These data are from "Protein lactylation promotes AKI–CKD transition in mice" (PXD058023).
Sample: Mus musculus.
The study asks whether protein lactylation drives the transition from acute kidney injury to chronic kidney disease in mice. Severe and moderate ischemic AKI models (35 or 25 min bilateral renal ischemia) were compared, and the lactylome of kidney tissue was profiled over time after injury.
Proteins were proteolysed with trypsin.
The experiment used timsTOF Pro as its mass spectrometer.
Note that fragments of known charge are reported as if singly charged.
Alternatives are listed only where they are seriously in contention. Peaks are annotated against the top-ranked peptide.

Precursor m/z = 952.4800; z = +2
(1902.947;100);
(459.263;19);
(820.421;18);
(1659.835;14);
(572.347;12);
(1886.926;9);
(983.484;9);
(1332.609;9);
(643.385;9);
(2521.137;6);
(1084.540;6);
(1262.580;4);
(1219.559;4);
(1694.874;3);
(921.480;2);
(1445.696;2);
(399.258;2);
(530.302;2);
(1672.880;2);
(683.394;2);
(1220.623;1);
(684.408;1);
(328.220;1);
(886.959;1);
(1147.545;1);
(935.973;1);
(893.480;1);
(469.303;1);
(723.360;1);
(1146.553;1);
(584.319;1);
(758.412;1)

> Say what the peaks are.
820.421 y7 | 983.484 y8 | 1146.553 y9 | 1332.609 y11 | 1445.696 y12 | 1659.835 y13 | 886.959 y14^2 | 459.263 b3 | 572.347 b4 | 643.385 b5 | 758.412 b6 | 921.480 b7 | 1084.540 b8 | 893.480 a7 | 399.258 int(K[+86.0368]LA)

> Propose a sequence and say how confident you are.
1. MIK[+86.0368]LADYYPINSDFK (highly likely)

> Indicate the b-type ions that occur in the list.
b3, b4, b5, b6, b7 and b8.

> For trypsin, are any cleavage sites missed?
None present.

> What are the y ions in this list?
y7, y8, y9, y11, y12, y13 and y14.

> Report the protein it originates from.
Electrogenic sodium bicarbonate cotransporter 1 (Slc4a4, O88343), residues 604 to 618.